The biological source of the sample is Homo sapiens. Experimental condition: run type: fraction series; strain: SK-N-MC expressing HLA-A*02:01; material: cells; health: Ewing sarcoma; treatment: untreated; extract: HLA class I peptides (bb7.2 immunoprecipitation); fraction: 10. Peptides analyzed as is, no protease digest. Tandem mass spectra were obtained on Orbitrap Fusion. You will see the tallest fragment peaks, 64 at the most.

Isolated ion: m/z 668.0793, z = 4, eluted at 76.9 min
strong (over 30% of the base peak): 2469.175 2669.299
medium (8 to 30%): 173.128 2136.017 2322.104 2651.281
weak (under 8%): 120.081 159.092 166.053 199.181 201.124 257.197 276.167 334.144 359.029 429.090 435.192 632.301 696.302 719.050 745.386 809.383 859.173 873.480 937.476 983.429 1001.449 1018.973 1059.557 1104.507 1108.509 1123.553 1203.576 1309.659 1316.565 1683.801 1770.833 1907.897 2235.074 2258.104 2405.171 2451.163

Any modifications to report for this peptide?
Yes, namely oxidation on M20.

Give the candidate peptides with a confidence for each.
SLFSVVEHSGSTESVWKLGM(ox)SETR, 99%

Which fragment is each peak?
120.08 imm. F, 159.09 imm. W, 173.13 a2, 201.12 b2, 276.17 y2, 632.30 y6-64, 696.30 y6, 745.39 y7-64, 809.38 y7, 873.48 y8-64, 937.48 y8, 1018.97 y18(2+), 1059.56 y9-64, 1123.55 y9, 1309.66 y11, 1683.80 y15, 1770.83 y16, 1907.90 y17, 2136.02 y19, 2235.07 y20, 2258.10 y21-64, 2322.10 y21, 2405.17 y22-64, 2451.16 y22-18, 2469.18 y22, 2669.30 precursor